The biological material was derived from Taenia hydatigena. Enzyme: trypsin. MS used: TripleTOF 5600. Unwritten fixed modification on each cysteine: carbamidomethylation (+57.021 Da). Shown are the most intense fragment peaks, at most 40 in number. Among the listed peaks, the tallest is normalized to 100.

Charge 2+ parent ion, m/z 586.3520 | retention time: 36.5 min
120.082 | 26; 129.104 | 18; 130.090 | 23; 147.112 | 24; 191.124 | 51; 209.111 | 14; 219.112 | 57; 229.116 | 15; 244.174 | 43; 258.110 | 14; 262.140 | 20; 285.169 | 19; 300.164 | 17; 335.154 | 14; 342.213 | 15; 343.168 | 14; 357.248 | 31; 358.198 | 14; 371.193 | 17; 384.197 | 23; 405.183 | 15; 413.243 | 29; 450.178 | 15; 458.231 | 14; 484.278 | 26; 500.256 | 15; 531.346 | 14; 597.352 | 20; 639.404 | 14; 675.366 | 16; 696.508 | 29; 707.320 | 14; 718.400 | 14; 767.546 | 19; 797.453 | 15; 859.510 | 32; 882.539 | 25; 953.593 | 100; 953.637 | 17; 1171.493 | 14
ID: AFADALLIIPK
Confidence: 0.45
Also possible: something unlisted (confidence 0.55)
Peak annotations:
953.593  y9
219.112  b2
357.248  y3
696.508  y6
120.082  imm(F)
147.112  y1
767.546  y7
371.193  internal ADAL
405.183  b4
797.453  b8-H2O
258.110  internal ADA